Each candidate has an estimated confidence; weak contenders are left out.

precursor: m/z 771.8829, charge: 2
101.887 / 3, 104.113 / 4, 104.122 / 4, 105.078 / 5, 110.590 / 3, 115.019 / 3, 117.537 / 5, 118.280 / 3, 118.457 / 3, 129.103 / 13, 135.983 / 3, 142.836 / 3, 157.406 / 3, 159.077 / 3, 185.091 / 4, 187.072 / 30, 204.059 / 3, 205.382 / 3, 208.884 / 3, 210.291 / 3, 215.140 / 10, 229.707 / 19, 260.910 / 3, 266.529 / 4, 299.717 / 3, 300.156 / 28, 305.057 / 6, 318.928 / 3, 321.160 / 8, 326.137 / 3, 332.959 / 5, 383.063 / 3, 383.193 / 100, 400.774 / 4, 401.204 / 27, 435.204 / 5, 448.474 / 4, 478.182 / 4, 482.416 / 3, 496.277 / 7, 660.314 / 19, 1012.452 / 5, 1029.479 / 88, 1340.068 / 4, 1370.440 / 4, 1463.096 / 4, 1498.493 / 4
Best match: DALTLPGSQPQNC[Propionamide]K
Reliability: moderate
Peak annotations:
321.160 y(2)
435.204 y(3)
660.314 y(5)
1029.479 y(9)
187.072 b(2)
300.156 b(3)
401.204 b(4)
129.103 y(1)-H2O
1012.452 y(9)-NH3
383.193 b(4)-H2O
496.277 b(5)-H2O
159.077 a(2)
215.140 internal LT

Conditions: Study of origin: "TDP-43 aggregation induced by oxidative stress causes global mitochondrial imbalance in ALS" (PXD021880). Species: Mus musculus. Enzymatic digestion was performed using trypsin. Acquired on Q Exactive HF. Multiply charged fragments may be listed at their singly charged m/z, since the data were charge-deconvoluted.